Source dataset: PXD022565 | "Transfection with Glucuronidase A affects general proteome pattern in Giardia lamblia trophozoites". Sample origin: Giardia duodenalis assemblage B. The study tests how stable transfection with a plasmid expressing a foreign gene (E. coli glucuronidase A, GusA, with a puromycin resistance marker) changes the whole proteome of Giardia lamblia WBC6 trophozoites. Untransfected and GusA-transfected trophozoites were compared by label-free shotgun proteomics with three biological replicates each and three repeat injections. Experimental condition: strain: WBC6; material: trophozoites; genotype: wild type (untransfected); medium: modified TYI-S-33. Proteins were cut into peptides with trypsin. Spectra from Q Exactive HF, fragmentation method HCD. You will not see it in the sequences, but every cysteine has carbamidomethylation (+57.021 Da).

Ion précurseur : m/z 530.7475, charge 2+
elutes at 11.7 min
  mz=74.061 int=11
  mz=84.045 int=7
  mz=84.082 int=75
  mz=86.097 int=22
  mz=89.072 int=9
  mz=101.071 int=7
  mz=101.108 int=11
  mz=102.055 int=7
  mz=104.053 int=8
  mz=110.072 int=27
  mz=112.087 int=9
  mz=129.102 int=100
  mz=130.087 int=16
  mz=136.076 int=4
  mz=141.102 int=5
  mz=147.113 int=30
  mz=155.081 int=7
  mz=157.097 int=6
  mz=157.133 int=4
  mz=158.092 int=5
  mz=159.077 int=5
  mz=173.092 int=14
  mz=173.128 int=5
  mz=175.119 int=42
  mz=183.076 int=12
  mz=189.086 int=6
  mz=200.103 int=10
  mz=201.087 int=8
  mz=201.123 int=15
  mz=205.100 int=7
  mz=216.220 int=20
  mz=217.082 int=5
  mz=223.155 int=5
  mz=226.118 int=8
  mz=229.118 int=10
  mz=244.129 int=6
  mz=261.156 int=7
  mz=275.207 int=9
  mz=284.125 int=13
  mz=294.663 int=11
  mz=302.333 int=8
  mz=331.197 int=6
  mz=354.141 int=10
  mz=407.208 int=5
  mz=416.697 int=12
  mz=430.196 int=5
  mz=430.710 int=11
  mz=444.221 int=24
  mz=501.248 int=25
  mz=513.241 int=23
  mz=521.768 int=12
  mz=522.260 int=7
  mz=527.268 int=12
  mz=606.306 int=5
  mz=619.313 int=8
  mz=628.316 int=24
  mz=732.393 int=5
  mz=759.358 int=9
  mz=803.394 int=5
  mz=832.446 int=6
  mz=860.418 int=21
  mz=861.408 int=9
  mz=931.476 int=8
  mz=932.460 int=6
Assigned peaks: y1 at 175.119, y4 at 527.268, y5 at 628.316, y6 at 759.358, y7 at 860.418, y7²⁺ at 430.710, b2 at 201.087, y1-NH3 at 158.092, b2-H2O at 183.076, b3-H2O at 284.125, a1 at 102.055, a2 at 173.092, imm(T) at 74.061, imm(E-H2O) at 84.045, imm(M) at 104.053, imm(H) at 110.072, imm(R-NH3) at 112.087
Top hit: EATMTTNHR (high, 99%)
Mods: none | Theoretical neutral mass: 1059.4767 Da | Error: +3.5 ppm | Intensity explained: 28% | Bond coverage: 5 of 8 | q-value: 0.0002 | Protein match: Protein 21.1 (QR46_3049, A0A132NSK2) | Location: 771-779 | Order taken from the database: E1-A2, T6-H8